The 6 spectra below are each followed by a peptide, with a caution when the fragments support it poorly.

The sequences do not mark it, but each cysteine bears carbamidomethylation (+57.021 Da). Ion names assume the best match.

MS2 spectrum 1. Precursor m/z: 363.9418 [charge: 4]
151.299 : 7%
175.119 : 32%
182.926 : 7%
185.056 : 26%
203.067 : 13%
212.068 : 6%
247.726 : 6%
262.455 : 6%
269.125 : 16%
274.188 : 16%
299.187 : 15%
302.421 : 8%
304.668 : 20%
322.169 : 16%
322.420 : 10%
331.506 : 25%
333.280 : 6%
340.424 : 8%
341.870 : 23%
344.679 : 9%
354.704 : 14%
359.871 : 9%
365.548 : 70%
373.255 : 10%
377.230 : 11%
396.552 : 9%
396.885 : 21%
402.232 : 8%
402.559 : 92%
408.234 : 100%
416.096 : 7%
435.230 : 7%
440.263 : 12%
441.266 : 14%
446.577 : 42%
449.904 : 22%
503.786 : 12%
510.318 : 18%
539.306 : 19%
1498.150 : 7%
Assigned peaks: 408.234 [y10 3+], 365.548 [y9 3+], 446.577 [y11 3+], 175.119 [y1], 341.870 [y8 3+], 539.306 [y9-NH3 2+], 510.318 [y4], 274.188 [y2], 203.067 [a2], 503.786 [y8-NH3 2+], 377.230 [y6 2+], 373.255 [y3]
Best hit: DDQANRSRHVVR - very strong

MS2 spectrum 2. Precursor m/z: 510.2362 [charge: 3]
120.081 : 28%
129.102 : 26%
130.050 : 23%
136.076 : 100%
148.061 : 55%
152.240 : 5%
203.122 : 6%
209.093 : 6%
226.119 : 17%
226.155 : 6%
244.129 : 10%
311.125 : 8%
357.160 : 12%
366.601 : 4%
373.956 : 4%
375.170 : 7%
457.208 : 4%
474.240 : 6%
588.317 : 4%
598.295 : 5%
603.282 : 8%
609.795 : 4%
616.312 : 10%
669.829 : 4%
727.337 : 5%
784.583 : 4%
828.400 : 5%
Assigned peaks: 136.076 [imm Y], 148.061 [y1], 120.081 [imm F], 130.050 [y1-H2O], 226.119 [b2-H2O], 357.160 [b3-H2O], 244.129 [b2], 616.312 [int. PKNEF], 311.125 [y2], 603.282 [b5], 375.170 [b3], 474.240 [b4], 226.155 [int. PK], 457.208 [b4-NH3], 609.795 [b10 2+]
Best hit: DKMVEPKNEFYE - very strong

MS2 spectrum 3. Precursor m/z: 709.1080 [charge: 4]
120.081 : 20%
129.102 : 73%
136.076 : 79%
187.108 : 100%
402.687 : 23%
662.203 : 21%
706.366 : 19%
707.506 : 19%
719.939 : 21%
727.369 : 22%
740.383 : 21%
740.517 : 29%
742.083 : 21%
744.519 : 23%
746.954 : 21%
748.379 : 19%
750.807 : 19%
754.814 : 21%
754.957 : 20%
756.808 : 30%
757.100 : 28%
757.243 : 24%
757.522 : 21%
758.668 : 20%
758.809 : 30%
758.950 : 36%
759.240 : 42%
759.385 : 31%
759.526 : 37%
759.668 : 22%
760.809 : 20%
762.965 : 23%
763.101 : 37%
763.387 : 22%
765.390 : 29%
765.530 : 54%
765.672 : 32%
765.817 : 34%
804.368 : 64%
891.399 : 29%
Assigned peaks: none
Best hit: no confident match

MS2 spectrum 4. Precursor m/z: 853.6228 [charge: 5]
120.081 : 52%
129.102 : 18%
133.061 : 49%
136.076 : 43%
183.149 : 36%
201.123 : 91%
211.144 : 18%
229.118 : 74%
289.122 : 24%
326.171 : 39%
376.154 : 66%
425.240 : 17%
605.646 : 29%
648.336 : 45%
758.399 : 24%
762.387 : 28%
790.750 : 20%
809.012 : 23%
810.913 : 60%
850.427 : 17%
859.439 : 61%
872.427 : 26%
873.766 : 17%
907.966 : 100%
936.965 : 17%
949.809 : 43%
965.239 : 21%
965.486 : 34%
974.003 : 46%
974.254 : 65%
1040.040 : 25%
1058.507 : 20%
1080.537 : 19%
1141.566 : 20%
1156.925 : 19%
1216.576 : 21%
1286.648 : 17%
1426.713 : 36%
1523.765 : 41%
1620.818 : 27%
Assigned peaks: 120.081 [imm F], 133.061 [y1], 136.076 [imm Y], 949.809 [b24 3+], 1620.818 [y27 2+], 1141.566 [y9], 850.427 [y14-NH3 2+], 873.766 [b22 3+]
Best hit: DYCVARMKPYVDNKTERPIPNALDYIDFTRTLFQN - weak

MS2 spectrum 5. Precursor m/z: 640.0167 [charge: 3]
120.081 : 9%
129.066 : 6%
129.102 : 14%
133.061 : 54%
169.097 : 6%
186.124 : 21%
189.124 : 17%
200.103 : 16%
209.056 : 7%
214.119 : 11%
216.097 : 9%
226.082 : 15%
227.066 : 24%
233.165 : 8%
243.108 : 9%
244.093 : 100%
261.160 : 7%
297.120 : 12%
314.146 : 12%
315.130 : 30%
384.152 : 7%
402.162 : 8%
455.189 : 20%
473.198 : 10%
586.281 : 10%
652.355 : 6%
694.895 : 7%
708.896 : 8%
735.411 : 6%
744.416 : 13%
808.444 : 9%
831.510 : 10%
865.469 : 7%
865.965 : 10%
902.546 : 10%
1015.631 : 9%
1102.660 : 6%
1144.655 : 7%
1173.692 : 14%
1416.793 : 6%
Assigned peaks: none
Best hit: no peptide assigned

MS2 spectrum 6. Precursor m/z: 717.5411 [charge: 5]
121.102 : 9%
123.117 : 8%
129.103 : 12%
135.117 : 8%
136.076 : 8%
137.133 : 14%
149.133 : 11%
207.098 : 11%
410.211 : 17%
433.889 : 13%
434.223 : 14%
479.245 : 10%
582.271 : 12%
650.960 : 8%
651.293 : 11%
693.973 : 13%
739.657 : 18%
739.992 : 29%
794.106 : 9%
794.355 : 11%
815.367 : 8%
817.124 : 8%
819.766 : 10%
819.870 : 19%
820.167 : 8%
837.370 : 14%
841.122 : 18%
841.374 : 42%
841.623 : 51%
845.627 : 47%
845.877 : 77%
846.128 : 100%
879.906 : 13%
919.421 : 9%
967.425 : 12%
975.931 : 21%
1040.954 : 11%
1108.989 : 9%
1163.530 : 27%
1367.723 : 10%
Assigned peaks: none
Best hit: no confident match

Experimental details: Source organism: Trichoplusia ni. Sample conditions: strain: High Five cells; material: purified recombinant human UBR4/KCMF1/CALM1 complex with copurified insect proteins; extract: HisTrap affinity and size-exclusion purification. Proteolytic enzyme: Asp-N. Instrument: Orbitrap Exploris 480 (fragmentation by HCD).